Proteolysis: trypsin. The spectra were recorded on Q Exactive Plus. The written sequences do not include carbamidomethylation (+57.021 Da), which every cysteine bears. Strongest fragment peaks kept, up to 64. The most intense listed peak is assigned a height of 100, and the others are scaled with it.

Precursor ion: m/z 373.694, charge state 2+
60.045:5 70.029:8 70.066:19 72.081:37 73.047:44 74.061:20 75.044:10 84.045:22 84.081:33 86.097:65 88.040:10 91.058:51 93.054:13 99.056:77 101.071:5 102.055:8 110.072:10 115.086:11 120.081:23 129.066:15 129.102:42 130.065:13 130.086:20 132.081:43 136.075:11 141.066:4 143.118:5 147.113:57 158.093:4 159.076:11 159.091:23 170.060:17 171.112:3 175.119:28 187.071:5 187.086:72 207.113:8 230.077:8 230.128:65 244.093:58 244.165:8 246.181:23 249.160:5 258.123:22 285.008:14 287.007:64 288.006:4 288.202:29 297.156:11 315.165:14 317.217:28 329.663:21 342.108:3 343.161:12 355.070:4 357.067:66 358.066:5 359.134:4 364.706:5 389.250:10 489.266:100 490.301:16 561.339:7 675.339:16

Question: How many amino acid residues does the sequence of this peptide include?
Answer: Its length is 7 residues.

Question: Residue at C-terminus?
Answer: Lysine, i.e. K.

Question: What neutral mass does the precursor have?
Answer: M = (m/z − 1.00728) × 2 = 745.373 Da.

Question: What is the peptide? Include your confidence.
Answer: AWGDAVK
Match probability: 98%

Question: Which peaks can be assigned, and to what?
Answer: 147.113 is y1 +K | 246.181 is y2 +V | 317.217 is y3 +A | 489.266 is y5 +GD | 675.339 is y6 +W | 258.123 is b2 +AW | 129.102 is y1-H2O | 130.086 is y1-NH3 | 329.663 is y6-NH3(2+) | 230.128 is a2 | 244.093 is int. GDA | 343.161 is int. GDAV | 359.134 is int. WGD | 72.081 is immonium V | 84.081 is immonium K-NH3 | 88.040 is immonium D | 159.091 is immonium W

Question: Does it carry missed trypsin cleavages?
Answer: Zero missed sites.

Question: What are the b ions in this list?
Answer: b2.

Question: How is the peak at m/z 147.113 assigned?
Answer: m/z 147.113 corresponds to y1, i.e. the last residue (K), charge 1+.

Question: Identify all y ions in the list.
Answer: y1, y2, y3, y5 and y6.